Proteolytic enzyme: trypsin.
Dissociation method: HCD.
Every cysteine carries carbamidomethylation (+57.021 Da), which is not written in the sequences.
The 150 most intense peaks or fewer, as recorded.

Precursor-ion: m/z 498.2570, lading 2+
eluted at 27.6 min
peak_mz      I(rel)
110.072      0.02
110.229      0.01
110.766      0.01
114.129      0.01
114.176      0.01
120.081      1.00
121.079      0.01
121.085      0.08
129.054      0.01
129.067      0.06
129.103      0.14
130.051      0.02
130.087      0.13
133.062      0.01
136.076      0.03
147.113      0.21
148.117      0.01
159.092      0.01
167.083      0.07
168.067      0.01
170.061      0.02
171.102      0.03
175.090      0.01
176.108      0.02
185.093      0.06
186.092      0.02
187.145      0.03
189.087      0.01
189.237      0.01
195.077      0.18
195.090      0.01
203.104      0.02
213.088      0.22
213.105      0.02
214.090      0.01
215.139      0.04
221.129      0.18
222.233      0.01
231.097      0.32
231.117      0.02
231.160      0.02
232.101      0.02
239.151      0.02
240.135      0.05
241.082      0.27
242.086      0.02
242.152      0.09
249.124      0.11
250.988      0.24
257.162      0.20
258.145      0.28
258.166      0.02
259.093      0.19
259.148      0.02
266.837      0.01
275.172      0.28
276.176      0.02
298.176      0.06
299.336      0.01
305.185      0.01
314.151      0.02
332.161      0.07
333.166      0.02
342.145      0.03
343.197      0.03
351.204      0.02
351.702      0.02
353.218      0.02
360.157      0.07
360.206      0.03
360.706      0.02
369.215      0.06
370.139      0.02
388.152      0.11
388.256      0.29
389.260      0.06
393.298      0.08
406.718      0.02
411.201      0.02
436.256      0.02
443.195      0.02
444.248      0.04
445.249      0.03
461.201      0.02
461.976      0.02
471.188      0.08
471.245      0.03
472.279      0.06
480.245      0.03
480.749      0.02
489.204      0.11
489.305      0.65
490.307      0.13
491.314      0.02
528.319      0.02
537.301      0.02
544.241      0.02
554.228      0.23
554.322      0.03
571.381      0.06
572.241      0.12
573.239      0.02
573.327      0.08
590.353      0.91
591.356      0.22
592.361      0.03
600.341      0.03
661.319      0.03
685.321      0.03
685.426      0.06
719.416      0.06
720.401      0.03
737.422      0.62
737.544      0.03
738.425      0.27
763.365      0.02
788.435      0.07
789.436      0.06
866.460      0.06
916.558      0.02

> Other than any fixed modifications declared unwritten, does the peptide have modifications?
None to report.

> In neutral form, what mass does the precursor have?
994.499 Da, from (m/z − 1.00728) × 2.

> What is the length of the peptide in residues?
It has 8 residues.

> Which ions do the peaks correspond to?
147.113 = y1 +K, 275.172 = y2 +Q, 388.256 = y3 +L, 489.305 = y4 +T, 590.353 = y5 +T, 737.422 = y6 +F, 369.215 = y6++, 866.460 = y7 +E, 259.093 = b2 +EE, 129.103 = y1-H2O, 130.087 = y1-NH3, 257.162 = y2-H2O, 258.145 = y2-NH3, 472.279 = y4-NH3, 573.327 = y5-NH3, 719.416 = y6-H2O, 720.401 = y6-NH3, 360.206 = y6-H2O++, 241.082 = b2-H2O, 388.152 = b3-H2O, 489.204 = b4-H2O, 231.097 = a2, 185.093 = int. TT-H2O, 187.145 = int. TL-CO, 203.104 = int. TT, 215.139 = int. TL, 221.129 = int. FT-CO, 242.152 = int. LQ, 249.124 = int. FT, 343.197 = int. TLQ, 444.248 = int. TTLQ, 120.081 = imm(F), 121.085 = imm(F) M+1, 148.117 = y1 M+1, 232.101 = a2 M+1, 242.086 = b2-H2O M+1, 258.166 = y2-H2O M+1, 259.148 = y2-NH3 M+1, 276.176 = y2 M+1, 360.706 = y6-H2O++ M+1, 389.260 = y3 M+1, 490.307 = y4 M+1, 491.314 = y4 M+2, 591.356 = y5 M+1, 592.361 = y5 M+2, 738.425 = y6 M+1

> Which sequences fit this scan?
EEFTTLQK (confident)

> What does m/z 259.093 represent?
The signal at m/z 259.093 is annotated b2: the first 2 residues (EE), charge 1+.

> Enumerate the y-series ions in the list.
y1, y2, y3, y4, y5, y6 and y7.

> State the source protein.
Putative protein PLEKHA9 (PLEKHA8P1, O95397), residues 261 to 268 (other genes whose proteins hold it: 1).